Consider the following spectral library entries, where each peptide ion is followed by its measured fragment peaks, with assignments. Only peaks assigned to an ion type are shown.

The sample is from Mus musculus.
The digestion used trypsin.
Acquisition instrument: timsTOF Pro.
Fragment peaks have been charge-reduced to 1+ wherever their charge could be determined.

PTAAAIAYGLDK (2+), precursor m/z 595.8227
(341.182,17) "b4+",
(375.224,16) "y3+",
(384.227,9) "a5+",
(394.206,20) "b5-H2O+",
(412.221,16) "b5+",
(432.243,25) "y4+",
(525.300,11) "b6+",
(538.294,22) "y11-H2O++",
(587.320,7) "p-NH3++",
(666.341,100) "y6+",
(779.429,91) "y7+",
(832.446,7) "y8-H2O+",
(850.467,93) "y8+",
(921.503,62) "y9+",
(992.543,83) "y10+",
(1093.582,95) "y11+"
Confidence in the match: 0.95
Close rivals: PTAAALAYGLDK - 0.05

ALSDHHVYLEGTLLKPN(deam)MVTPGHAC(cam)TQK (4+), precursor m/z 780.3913
(364.163,10) "y6-NH3++",
(449.713,34) "y8++",
(462.215,26) "b8++",
(518.765,14) "b9++",
(544.241,12) "internal-PN(deam)MVT",
(607.282,28) "y5+",
(661.313,23) "b6+",
(760.375,30) "b7+",
(775.399,12) "b14++",
(776.867,10) "y14-NH3++",
(801.365,20) "y7+",
(898.419,100) "y8+",
(923.426,18) "b8+",
(982.448,15) "y9-NH3+",
(999.469,24) "y9+",
(1165.573,37) "b10+",
(1222.597,11) "b11+",
(1305.615,49) "b12-H2O+",
(1323.622,17) "b12+",
(1436.721,26) "b13+",
(1441.648,97) "y13+",
(1569.742,30) "y14+",
(2221.144,19) "b20+"
Confidence in the match: 0.90